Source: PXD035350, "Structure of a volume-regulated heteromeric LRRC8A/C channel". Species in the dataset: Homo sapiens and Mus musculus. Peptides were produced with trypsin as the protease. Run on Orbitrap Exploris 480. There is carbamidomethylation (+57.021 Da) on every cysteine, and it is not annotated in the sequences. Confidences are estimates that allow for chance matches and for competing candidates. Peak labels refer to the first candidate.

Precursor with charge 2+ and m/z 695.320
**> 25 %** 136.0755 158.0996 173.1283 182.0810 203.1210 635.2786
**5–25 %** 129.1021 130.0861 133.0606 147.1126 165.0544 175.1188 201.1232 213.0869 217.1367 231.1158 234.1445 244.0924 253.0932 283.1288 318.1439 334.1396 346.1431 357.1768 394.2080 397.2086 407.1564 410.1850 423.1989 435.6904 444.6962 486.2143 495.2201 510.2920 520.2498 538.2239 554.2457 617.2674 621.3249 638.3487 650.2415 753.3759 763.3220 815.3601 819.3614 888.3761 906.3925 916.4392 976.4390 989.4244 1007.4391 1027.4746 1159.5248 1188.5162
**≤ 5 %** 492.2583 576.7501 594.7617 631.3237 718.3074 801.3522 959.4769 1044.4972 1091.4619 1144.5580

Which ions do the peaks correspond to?
147.1126 = y1 +K | 234.1445 = y2 +S | 397.2086 = y3 +Y | 510.2920 = y4 +L | 638.3487 = y5 +Q | 753.3759 = y6 +D | 916.4392 = y7 +Y | 1044.4972 = y8 +Q | 1159.5248 = y9 +D | 231.1158 = b2 +MV | 346.1431 = b3 +D | 129.1021 = y1-H2O | 130.0861 = y1-NH3 | 621.3249 = y5-NH3 | 1027.4746 = y8-NH3 | 203.1210 = a2 | 318.1439 = a3 | 357.1768 = internal-DQL | 407.1564 = internal-DQY | 136.0755 = imm. Y

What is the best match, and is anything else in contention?
MVDQYDQLYSK (0.99)

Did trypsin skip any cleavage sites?
No.